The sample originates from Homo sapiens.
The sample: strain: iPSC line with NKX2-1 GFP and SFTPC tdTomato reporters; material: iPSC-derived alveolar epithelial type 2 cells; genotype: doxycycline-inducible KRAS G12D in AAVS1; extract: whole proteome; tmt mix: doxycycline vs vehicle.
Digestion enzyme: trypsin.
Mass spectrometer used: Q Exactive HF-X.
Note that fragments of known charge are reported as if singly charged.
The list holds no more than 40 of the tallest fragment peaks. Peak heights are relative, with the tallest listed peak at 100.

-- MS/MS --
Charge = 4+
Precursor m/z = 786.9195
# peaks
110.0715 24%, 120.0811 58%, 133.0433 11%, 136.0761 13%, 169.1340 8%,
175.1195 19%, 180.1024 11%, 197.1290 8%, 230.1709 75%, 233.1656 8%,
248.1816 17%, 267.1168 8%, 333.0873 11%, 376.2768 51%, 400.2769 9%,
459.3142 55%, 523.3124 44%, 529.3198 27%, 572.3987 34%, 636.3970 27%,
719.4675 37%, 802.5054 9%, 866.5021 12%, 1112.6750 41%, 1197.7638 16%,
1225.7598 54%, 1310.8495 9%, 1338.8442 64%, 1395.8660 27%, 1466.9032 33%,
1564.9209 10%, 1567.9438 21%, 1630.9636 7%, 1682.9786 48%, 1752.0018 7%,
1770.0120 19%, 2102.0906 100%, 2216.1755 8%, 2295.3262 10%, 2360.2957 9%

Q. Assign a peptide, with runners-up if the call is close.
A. (+229.16)-GLEPEK(+229.16)IIGATDSC(+57.02)GDLM(+15.99)FLM(+15.99)K(+229.16) - 0.99

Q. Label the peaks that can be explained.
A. 2102.0906 (b16) | 230.1709 (intact tag) | 1338.8442 (b8) | 120.0811 (imm(F)) | 459.3142 (y2-CH4SO) | 1225.7598 (b7) | 376.2768 (y1) | 1682.9786 (b12) | 523.3124 (y2) | 1112.6750 (b6) | 719.4675 (y4-CH4SO) | 572.3987 (y3-CH4SO) | 1466.9032 (b10) | 636.3970 (y3) | 1395.8660 (b9) | 529.3198 (b3) | 1567.9438 (b11) | 1770.0120 (b13) | 1197.7638 (a7) | 866.5021 (y5-CH4SO) | 333.0873 (internal C(+57.02)GD) | 133.0433 (imm(C(cam))) | 1310.8495 (a8) | 400.2769 (b2) | 1752.0018 (b13-H2O)

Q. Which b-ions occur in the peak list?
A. b2, b3, b6, b7, b8, b9, b10, b11, b12, b13 and b16.

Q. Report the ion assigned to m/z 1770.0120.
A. What appears at m/z 1770.0120 is b13, namely the first 13 residues (GLEPEKIIGATDS), charge 1+.

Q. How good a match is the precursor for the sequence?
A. From the calculated m/z, 786.9204, an error of -1.2 ppm follows.

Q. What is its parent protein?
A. Chromobox protein homolog 5 (CBX5, P45973), residues 120 to 141.